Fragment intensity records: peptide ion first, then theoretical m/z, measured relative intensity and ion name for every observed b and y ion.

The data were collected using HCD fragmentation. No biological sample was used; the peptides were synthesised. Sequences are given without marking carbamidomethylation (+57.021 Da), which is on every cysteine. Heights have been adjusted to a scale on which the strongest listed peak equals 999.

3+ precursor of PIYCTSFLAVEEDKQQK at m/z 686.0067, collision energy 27
* 147.113		96 y1
* 211.144		355 b2
* 266.166		24 y4 2+
* 275.171		34 y2
* 374.207		61 b3
* 388.201		19 y6 2+
* 403.230		36 y3
* 452.722		32 y7 2+
* 502.256		65 y8 2+
* 531.325		58 y4
* 534.238		33 b4
* 537.775		88 y9 2+
* 594.317		57 y10 2+
* 635.286		18 b5
* 646.352		73 y5
* 667.851		32 y11 2+
* 711.367		71 y12 2+
* 722.318		58 b6
* 761.891		140 y13 2+
* 775.394		84 y6
* 841.906		318 y14 2+
* 869.386		153 b7
* 904.437		246 y7
* 923.438		999 y15 2+
* 955.454		34 b16 2+
* 979.980		148 y16 2+
* 982.470		54 b8
* 1003.505		154 y8
* 1053.507		100 b9
* 1074.543		131 y9
* 1187.627		60 y10

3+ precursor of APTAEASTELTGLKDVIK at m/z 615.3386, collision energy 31
* 147.113		426 y1
* 169.097		489 b2
* 260.197		157 y2
* 270.145		283 b3
* 341.182		98 b4
* 359.265		121 y3
* 386.750		73 y7 2+
* 437.274		123 y8 2+
* 470.225		130 b5
* 493.816		119 y9 2+
* 541.262		58 b6
* 558.337		82 y10 2+
* 602.387		100 y5
* 608.861		68 y11 2+
* 652.377		316 y12 2+
* 687.896		586 y13 2+
* 715.471		55 y6
* 729.341		33 b8
* 752.417		723 y14 2+
* 772.493		292 y7
* 787.935		794 y15 2+
* 838.459		999 y16 2+
* 858.384		73 b9
* 873.540		364 y8
* 886.986		113 y17 2+
* 986.624		169 y9
* 1115.667		81 y10
* 1216.715		66 y11
* 1303.747		66 y12
* 1374.784		55 y13

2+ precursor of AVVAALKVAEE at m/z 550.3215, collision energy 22
* 148.060		359 y1
* 171.113		999 b2
* 270.181		714 b3
* 277.103		201 y2
* 341.218		386 b4
* 348.140		75 y3
* 380.216		17 y7 2+
* 412.255		317 b5
* 415.735		18 y8 2+
* 447.209		67 y4
* 465.269		841 y9 2+
* 476.795		58 b10 2+
* 514.803		20 y10 2+
* 525.340		192 b6
* 575.304		320 y5
* 653.434		61 b7
* 688.388		468 y6
* 752.503		106 b8
* 759.425		715 y7
* 823.540		261 b9
* 830.462		917 y8
* 929.530		602 y9
* 952.583		205 b10

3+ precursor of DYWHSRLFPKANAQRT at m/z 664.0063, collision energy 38
* 120.066		67 y1
* 159.092		999 imm. W
* 276.167		51 y2
* 279.098		47 b2
* 394.722		82 y7 2+
* 404.225		40 y3
* 423.188		441 b6 2+
* 443.249		150 y8 2+
* 475.262		130 y4
* 479.730		126 b7 2+
* 553.264		80 b8 2+
* 589.305		328 y5
* 602.236		21 b4
* 651.375		71 y11 2+
* 660.342		765 y6
* 665.838		25 b10 2+
* 694.891		454 y12 2+
* 763.421		677 y13 2+
* 788.437		236 y7
* 845.369		115 b6
* 856.461		344 y14 2+
* 885.490		577 y8
* 958.453		95 b7
* 1032.558		47 y9
* 1105.521		120 b8
* 1145.643		40 y10

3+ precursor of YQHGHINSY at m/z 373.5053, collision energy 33
* 182.081		914 y1
* 269.113		66 y2
* 292.129		310 b2
* 312.138		384 b5 2+
* 368.680		266 b6 2+
* 425.701		248 b7 2+
* 429.188		281 b3
* 469.217		100 b8 2+
* 486.210		170 b4
* 623.268		999 b5
* 736.353		70 b6

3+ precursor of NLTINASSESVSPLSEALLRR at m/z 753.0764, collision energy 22
* 175.119		26 y1
* 228.134		633 b2
* 329.182		254 b3
* 442.266		77 b4
* 556.309		39 b5
* 571.338		38 y10 2+
* 620.872		36 y11 2+
* 627.346		88 b6
* 664.388		94 y12 2+
* 714.378		47 b7
* 728.910		91 y13 2+
* 772.426		214 y14 2+
* 815.942		577 y15 2+
* 851.460		386 y16 2+
* 908.482		986 y17 2+
* 965.024		550 y18 2+
* 1015.547		999 y19 2+

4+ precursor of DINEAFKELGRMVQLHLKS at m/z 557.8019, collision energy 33
* 106.050		116 y1
* 229.118		221 b2
* 234.145		172 y2
* 347.229		79 y3
* 513.633		55 y13 3+
* 562.656		36 y14 3+
* 584.835		89 y10 2+
* 586.335		150 y15 3+
* 629.349		229 y16 3+
* 641.377		72 y11 2+
* 667.363		999 y17 3+
* 705.058		62 y18 3+
* 705.898		235 y12 2+
* 708.386		47 b18 3+
* 769.945		140 y13 2+
* 843.480		153 y14 2+
* 878.998		134 y15 2+

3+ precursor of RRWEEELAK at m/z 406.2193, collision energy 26
* 147.113		247 y1
* 157.108		14 b2 2+
* 218.150		72 y2
* 313.210		12 b2
* 314.669		31 b4 2+
* 331.234		33 y3
* 379.191		71 b5 2+
* 443.712		719 b6 2+
* 452.724		9 y7 2+
* 460.277		18 y4
* 500.254		732 b7 2+
* 530.775		4 y8 2+
* 535.773		999 b8 2+
* 589.319		27 y5
* 718.362		11 y6
* 886.417		11 b6
* 904.441		5 y7
* 999.501		11 b7

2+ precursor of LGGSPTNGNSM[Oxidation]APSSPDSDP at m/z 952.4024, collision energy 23
* 116.071		283 y1
* 231.098		157 y2
* 318.130		82 y3
* 513.267		104 b6
* 530.209		780 y5
* 617.241		189 y6
* 627.310		103 b7
* 801.326		894 y8
* 872.363		255 y9
* 1032.442		138 b11
* 1103.479		999 b12
* 1106.431		117 y11
* 1287.563		287 b14
* 1374.595		848 b15
* 1391.538		110 y14
* 1586.675		125 b17
* 1673.707		113 b18
* 1788.734		309 b19

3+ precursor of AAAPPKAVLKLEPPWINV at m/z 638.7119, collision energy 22
* 118.086		70 y1
* 143.081		24 b2
* 214.119		71 b3
* 232.129		679 y2
* 311.171		9 b4
* 345.213		92 y3
* 353.716		2 b8 2+
* 408.224		2 b5
* 474.305		8 b10 2+
* 530.847		16 b11 2+
* 536.319		3 b6
* 595.369		376 b12 2+
* 607.356		6 b7
* 628.345		10 y5
* 643.895		98 b13 2+
* 692.422		37 b14 2+
* 706.425		15 b8
* 725.398		126 y6
* 785.461		956 b15 2+
* 819.509		30 b9
* 842.003		999 b16 2+
* 851.009		17 y15 2+
* 886.527		8 y16 2+
* 899.025		199 b17 2+
* 947.604		5 b10
* 1189.730		8 b12

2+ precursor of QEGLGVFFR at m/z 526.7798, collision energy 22
* 175.119		56 y1
* 258.108		213 b2
* 315.130		54 b3
* 322.187		165 y2
* 369.719		37 y6 2+
* 398.229		50 y7 2+
* 428.214		84 b4
* 462.751		6 y8 2+
* 469.256		790 y3
* 568.324		147 y4
* 584.304		20 b6
* 625.346		999 y5
* 731.372		7 b7
* 738.430		46 y6
* 795.451		471 y7
* 924.494		43 y8